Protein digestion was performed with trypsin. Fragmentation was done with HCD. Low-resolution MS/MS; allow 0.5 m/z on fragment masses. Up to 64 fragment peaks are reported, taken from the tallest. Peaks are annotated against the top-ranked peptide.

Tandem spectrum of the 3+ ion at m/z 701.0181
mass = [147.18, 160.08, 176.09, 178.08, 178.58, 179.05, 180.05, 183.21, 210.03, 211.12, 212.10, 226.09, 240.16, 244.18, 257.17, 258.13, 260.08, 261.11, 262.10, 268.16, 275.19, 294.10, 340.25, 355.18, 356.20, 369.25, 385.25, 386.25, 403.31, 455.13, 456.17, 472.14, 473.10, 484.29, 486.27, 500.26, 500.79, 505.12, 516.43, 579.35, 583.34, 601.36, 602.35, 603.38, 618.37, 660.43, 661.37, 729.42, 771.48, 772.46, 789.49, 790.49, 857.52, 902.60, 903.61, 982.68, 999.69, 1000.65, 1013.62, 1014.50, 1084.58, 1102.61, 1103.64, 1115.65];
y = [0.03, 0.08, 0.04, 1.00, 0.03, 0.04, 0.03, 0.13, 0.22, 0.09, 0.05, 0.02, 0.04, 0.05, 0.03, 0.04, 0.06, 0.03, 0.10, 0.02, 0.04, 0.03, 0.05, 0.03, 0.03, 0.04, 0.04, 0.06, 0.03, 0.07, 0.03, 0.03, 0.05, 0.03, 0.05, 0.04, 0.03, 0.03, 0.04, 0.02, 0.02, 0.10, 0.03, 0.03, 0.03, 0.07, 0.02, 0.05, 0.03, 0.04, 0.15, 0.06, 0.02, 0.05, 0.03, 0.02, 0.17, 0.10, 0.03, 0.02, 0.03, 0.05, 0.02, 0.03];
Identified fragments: 147.18 -> y1 | 275.19 -> y2 | 403.31 -> y3 | 603.38 -> y5 | 660.43 -> y6 | 789.49 -> y7 | 902.60 -> y8 | 999.69 -> y9 | 579.35 -> y11 2+ | 244.18 -> b2 | 486.27 -> b4 | 601.36 -> b5 | 729.42 -> b6 | 857.52 -> b7 | 1102.61 -> b10 | 385.25 -> y3-H2O | 771.48 -> y7-H2O | 772.46 -> y7-NH3 | 355.18 -> b3-H2O | 178.08 -> b3-H2O 2+ | 583.34 -> b5-H2O | 1084.58 -> b10-H2O | 602.35 -> b5 13C | 661.37 -> y6 13C | 790.49 -> y7 13C | 903.61 -> y8 13C | 1000.65 -> y9 13C | 1103.64 -> b10 13C
Assignment: KDEIDQQSSAPLEGSLQQK - almost certain
Modified residues: none | Formula: C87H145N25O35 | Theoretical neutral mass: 2100.0335 Da | Precursor error: -0.5 ppm | Explained intensity: 58% | Observed mass: 2100.032 Da | Residues whose order the peaks leave open: K1-D2, E3-I4, S9-A10, S15-L16